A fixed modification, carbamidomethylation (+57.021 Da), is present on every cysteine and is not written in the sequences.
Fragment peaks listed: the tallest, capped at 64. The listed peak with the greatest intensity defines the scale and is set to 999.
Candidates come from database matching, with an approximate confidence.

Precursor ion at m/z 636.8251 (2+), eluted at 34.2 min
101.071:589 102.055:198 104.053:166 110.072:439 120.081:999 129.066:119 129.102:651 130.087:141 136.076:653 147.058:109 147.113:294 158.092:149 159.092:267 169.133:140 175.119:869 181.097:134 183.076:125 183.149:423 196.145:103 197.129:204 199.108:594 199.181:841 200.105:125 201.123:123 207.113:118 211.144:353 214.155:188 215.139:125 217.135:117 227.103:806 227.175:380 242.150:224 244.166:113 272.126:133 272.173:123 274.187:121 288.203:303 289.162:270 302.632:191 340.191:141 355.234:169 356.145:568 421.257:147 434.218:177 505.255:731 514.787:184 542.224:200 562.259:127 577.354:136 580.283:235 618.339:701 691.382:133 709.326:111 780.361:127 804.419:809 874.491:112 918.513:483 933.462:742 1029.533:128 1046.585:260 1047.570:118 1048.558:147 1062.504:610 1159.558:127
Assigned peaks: 102.055 (imm. E), 158.092 (y1-NH3), 159.092 (imm. W), 175.119 (y1), 183.149 (a2), 211.144 (b2), 274.187 (y2), 340.191 (b3), 356.145 (internal-PEE), 434.218 (y3), 505.255 (y4), 542.224 (internal-PEEW), 580.283 (y9++), 618.339 (y5), 804.419 (y6), 933.462 (y7), 1062.504 (y8), 1159.558 (y9)
Peptide: LPEEWIACVR (very strong)
Elemental formula: C57H89N15O16S | Intensity explained: 38% | Backbone bonds with an ion: 9 of 9 | Protein: Large ribosomal subunit protein mL44 (EmuJ_001083500, A0A068YEB5) | Residues whose order the peaks leave open: none

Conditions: The material is from Echinococcus multilocularis. Sample details: material: metacestode vesicle tissue; method: nanoLC C18, Q Exactive, data-dependent label-free. The peptides result from digestion with trypsin. Acquired with HCD fragmentation.